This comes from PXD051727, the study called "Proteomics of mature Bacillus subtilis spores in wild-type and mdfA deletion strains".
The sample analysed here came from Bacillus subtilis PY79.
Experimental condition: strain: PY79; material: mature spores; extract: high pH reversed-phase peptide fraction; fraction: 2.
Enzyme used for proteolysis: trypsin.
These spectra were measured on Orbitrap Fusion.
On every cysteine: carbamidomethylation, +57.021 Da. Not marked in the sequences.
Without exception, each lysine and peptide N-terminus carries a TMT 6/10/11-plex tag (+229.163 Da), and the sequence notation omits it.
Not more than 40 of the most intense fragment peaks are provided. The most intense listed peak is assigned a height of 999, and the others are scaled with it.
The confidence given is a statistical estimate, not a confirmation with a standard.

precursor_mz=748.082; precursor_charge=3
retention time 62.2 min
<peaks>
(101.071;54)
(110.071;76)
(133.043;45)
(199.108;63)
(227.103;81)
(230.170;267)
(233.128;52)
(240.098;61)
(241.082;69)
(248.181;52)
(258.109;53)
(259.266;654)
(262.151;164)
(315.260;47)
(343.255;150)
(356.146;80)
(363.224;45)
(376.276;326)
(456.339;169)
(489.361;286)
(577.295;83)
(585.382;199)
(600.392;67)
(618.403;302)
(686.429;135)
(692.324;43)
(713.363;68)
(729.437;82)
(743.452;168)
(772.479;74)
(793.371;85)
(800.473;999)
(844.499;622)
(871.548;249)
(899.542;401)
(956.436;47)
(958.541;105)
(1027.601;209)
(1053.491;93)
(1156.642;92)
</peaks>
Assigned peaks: 376.276: y1; 489.361: y2; 618.403: y3; 844.499: y5; 958.541: y6; 343.255: b1; 456.339: b2; 585.382: b3; 686.429: b4; 743.452: b5; 800.473: b6; 899.542: b7; 1027.601: b8; 1156.642: b9; 600.392: y3-H2O; 729.437: y4-H2O; 315.260: a1; 772.479: a6; 871.548: a7; 199.108: int. PE-CO; 227.103: int. PE; 240.098: int. QE-H2O; 258.109: int. QE; 356.146: int. PEE; 101.071: imm. Q; 230.170: intact tag
Hits: {"LIETGGVQEQNPEELK": "99%"}
Modified residues: only the fixed ones | Elemental formula: C92[13C]8H166N22[15N]2O33 | Calculated mass: 2241.2258 Da | Share of listed intensity explained: 77% | Backbone bonds with an ion: 14 of 15 | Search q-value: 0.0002 | From protein: Lipoamide acyltransferase component of branched-chain alpha-keto acid dehydrogenase complex (bfmBB, P37942) | Organism: Bacillus subtilis | Order not fixed by the main ion series: P12-E13